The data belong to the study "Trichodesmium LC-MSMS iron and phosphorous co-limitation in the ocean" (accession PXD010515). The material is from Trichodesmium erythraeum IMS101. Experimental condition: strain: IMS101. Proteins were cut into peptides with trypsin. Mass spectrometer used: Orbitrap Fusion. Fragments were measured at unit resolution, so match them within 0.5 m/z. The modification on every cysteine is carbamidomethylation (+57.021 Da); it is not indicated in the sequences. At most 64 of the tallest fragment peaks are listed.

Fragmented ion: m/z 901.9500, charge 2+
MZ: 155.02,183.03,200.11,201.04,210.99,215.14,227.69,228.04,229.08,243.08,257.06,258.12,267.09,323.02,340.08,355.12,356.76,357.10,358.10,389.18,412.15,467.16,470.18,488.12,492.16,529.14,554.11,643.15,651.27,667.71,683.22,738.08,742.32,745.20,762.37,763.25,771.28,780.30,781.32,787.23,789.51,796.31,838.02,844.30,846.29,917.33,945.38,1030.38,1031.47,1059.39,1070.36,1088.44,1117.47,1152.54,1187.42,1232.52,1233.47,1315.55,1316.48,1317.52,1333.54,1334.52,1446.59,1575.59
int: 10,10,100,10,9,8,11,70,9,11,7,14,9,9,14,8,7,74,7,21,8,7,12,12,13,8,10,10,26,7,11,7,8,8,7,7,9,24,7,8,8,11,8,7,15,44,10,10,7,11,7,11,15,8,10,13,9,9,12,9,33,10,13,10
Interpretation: NIEITDSIHEYVNQK 99%
Mods: none; Mass error: +0.4 ppm; Share of listed intensity explained: 68%; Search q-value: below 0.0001; Protein: Ribosome hibernation promoting factor (hpf, Q10ZL6); Location: 9-23; Protein's organism: Trichodesmium erythraeum; Measured neutral mass: 1801.885 Da; Residues the ladder does not order: N1-I2, N13-K15
Interpreted peaks: 200.11: a2, 210.99: b2-17, 228.04: b2, 257.06: y2-18, 258.12: y2-17, 340.08: b3-17, 357.10: b3, 358.10: b3 M+1, 389.18: y3, 470.18: b4, 488.12: y4, 554.11: b5-17, 651.27: y5, 667.71: y11(2+), 762.37: y6-18, 763.25: y6-17, 780.30: y6, 781.32: y6 M+1, 917.33: y7, 1030.38: y8, 1031.47: y8 M+1, 1117.47: y9, 1152.54: b10, 1232.52: y10, 1233.47: y10 M+1, 1315.55: b11, 1316.48: y11-17, 1317.52: y11-17 M+1, 1333.54: y11, 1334.52: y11 M+1, 1446.59: y12, 1575.59: y13